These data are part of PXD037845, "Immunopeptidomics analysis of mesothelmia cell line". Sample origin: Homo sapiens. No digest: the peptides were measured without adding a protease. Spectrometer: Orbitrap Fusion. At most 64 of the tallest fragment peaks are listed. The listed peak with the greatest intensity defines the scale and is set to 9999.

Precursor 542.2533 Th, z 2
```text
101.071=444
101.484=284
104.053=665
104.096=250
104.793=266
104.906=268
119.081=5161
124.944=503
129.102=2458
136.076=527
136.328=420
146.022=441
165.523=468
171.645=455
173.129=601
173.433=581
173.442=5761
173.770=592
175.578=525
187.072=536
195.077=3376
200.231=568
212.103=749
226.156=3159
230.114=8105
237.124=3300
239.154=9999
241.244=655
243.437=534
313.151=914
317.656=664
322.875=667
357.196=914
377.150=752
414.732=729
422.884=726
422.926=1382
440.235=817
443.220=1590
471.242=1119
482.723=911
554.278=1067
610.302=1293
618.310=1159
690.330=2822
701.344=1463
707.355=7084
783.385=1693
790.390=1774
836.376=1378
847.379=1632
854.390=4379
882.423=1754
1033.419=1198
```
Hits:
- TQM[Oxidation]PKMNFA (99%)
PTMs: oxidation on M3 | Calculated monoisotopic mass: 1082.4889 Da | Mass error: +2.9 ppm | Intensity explained: 42% | Bond coverage: 4 of 8 | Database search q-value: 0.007 | Protein match: Mitogen-activated protein kinase 14 (MAPK14, Q16539) | Taxon: Homo sapiens | Precursor neutral mass: 1082.492 Da | Residues whose order the peaks leave open: T1-Q2, K5-N7, F8-A9
Fragment ions: 237.124 -> y2 | 610.302 -> y5 | 707.355 -> y6 | 854.390 -> y7 | 230.114 -> b2 | 377.150 -> b3 | 847.379 -> b7 | 690.330 -> y6-NH3 | 790.390 -> y7-CH4SO | 212.103 -> b2-H2O | 313.151 -> b3-CH4SO | 783.385 -> b7-CH4SO | 357.196 -> internal PKM | 471.242 -> internal PKMN | 618.310 -> internal PKMNF | 101.071 -> imm(Q) | 104.053 -> imm(M)